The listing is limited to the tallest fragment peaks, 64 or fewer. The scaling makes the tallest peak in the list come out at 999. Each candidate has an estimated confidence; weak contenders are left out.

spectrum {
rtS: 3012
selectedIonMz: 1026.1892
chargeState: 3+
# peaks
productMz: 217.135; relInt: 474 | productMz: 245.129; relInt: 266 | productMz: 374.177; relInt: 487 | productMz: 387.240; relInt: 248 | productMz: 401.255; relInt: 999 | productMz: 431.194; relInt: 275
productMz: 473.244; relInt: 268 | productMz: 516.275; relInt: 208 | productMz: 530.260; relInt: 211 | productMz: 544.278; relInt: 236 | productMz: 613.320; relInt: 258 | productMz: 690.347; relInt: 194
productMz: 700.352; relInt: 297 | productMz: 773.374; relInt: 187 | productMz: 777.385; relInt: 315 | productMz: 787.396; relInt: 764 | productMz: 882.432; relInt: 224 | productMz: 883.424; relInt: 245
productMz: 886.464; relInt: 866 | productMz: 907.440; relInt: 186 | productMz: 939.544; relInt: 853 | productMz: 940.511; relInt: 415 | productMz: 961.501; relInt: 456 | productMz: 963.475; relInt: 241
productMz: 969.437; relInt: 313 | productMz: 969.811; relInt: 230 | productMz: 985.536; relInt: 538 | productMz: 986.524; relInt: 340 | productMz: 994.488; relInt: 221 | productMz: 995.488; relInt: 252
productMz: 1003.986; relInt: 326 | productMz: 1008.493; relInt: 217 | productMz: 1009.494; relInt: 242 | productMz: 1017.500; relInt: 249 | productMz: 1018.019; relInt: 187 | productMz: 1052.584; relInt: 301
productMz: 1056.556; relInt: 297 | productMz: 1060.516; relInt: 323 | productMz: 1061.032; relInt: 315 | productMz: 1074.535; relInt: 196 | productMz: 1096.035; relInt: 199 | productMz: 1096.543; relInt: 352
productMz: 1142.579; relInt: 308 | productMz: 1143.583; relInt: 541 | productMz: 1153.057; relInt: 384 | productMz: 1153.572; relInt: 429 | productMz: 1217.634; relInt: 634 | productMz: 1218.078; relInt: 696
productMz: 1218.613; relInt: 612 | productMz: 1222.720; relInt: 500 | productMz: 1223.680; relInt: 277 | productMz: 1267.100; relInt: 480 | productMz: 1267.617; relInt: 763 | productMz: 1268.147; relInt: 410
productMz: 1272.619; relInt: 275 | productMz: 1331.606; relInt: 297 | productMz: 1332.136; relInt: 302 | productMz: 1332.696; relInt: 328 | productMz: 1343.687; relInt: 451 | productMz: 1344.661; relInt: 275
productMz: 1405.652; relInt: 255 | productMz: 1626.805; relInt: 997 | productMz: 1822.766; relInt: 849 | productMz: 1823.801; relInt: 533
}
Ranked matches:
#1 IGPFEVENALNEHPSVAESAVVSSPDP[+15.9949]IR (prob. 70%)
Measured neutral mass: 3075.546 Da
Assigned peaks: 401.255 is y3; 516.275 is y4; 613.320 is y5; 700.352 is y6; 787.396 is y7; 886.464 is y8; 985.536 is y9; 1056.556 is y10; 1143.583 is y11; 1272.619 is y12; 1343.687 is y13; 1626.805 is y16; 882.432 is y17^2; 1003.986 is y19^2; 1060.516 is y20^2; 1153.057 is y22^2; 1267.100 is y24^2; 544.278 is b5; 1096.035 is b21^2; 995.488 is y19-17^2; 1096.543 is b21^2 13C

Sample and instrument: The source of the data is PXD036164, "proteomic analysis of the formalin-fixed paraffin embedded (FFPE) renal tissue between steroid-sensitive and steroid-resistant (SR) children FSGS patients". Derived from Homo sapiens. The sample: material: kidney biopsy, formalin-fixed paraffin-embedded; clinical group: focal segmental glomerulosclerosis (children). Digested with trypsin. The mass spectrometer used was Q Exactive HF, with HCD as the fragmentation method.